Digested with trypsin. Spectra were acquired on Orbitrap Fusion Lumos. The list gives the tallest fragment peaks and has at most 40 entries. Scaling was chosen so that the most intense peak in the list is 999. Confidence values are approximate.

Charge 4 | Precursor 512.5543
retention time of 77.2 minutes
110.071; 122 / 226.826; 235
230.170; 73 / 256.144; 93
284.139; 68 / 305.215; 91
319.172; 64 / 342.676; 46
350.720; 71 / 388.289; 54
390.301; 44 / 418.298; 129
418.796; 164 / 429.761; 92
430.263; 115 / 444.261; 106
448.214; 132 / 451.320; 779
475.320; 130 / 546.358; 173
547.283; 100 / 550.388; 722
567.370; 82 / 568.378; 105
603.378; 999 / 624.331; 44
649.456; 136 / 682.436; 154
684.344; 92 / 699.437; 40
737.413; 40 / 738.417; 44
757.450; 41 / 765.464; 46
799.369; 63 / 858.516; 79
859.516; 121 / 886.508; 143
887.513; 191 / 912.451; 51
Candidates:
#1 [TMTpro]-VK[TMTpro]WILDHVEGSR (prob. 99%)
Elemental formula: C81[13C]14H153N21[15N]4O24 | Intensity explained: 20% | Bonds covered: 7 of 11
Assigned peaks: immonium H (110.071); whole tag (305.215); y3 (319.172); y6^2 (342.676); b2^2 (418.796); y4 (448.214); y5 (547.283); b4^2 (568.378); b6^2 (682.436); y6 (684.344); y7 (799.369); y8 (912.451)
Probably mixed in: [TMTpro]-IGAGPWVVK[TMTpro]/3 at m/z 512.32, with y1 (451.320); b2 (475.320); b3 (546.358); y2 (550.388); b4 (603.378); y3 (649.456); b6 (886.508)